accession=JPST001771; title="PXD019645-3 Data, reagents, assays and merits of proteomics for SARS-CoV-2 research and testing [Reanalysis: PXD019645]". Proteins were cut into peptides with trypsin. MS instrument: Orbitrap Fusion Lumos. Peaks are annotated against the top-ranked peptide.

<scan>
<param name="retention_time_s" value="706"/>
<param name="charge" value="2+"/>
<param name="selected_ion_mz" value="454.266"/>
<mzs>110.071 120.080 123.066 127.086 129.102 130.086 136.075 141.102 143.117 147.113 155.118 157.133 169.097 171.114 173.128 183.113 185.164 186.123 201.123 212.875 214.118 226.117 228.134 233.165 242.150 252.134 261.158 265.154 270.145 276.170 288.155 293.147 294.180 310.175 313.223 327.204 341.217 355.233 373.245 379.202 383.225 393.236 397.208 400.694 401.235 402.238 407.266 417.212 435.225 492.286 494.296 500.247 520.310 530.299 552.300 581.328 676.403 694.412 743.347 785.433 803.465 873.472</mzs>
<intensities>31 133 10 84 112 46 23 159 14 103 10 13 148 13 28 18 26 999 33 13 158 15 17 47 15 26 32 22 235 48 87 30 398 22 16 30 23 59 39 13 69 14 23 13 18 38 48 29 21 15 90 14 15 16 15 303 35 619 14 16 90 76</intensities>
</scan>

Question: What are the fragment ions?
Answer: 147.113 is y1+ +K, 294.180 is y2+ +F, 407.266 is y3+ +I, 494.296 is y4+ +S, 581.328 is y5+ +S, 694.412 is y6+ +L, 214.118 is b2+ +NV, 327.204 is b3+ +L, 129.102 is y1-H2O+, 130.086 is y1-NH3+, 276.170 is y2-H2O+, 676.403 is y6-H2O+, 310.175 is b3-NH3+, 397.208 is b4-NH3+, 186.123 is a2+, 173.128 is int(LS-CO), 183.113 is int(LS-H2O), 201.123 is int(LS), 233.165 is int(IF-CO), 261.158 is int(IF), 270.145 is int(LSS-H2O), 288.155 is int(LSS), 435.225 is int(SSIF), 120.080 is imm. F

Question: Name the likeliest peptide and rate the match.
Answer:
- NVLSSIFK - 0.99

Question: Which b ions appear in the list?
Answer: b2 and b3.

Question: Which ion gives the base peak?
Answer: The peak at m/z 186.123 is the ion a2+, which here means the first 2 residues (NV), charge 1+, minus CO.

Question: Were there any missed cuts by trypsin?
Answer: No site was missed.